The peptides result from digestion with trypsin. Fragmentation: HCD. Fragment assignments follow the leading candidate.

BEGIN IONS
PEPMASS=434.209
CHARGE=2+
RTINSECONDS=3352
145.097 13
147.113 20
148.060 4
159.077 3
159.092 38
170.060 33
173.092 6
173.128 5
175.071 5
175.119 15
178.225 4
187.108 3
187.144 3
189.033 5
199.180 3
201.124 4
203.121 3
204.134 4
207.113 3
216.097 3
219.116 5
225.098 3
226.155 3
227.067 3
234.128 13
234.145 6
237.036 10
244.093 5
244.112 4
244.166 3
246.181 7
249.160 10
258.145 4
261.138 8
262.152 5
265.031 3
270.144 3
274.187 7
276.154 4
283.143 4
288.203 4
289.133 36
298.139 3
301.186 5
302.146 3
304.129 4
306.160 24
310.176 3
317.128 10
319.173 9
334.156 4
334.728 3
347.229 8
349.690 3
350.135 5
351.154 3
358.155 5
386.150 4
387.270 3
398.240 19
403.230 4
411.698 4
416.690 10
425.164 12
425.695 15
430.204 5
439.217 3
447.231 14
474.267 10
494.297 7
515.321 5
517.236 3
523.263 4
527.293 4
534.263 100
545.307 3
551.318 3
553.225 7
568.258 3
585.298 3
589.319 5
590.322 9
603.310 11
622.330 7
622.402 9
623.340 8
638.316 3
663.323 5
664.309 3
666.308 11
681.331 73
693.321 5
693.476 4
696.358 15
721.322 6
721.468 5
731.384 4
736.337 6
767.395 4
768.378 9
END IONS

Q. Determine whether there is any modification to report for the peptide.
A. The answer is no.

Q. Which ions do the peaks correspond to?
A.
159.092: immonium W
175.119: y1
262.152: y2
302.146: y3-NH3
306.160: a2
319.173: y3
334.156: b2
425.695: parent-NH3(2+)
430.204: y4-NH3
447.231: y4
517.236: y5-NH3
534.263: y5
663.323: y6-H2O
664.309: y6-NH3
681.331: y6

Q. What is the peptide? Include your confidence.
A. WFSQGSR
Probability: 99%

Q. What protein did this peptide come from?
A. Alpha-amylase 1 (Amy1, P00687), residues 236 to 242 (not unique: other genes encoding it, 3).

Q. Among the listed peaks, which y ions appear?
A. y1, y2, y3, y4, y5 and y6.

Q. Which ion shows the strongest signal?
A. At m/z 534.263 the ion is y5, which denotes the last 5 residues (SQGSR), charge 1+.

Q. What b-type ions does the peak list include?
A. b2.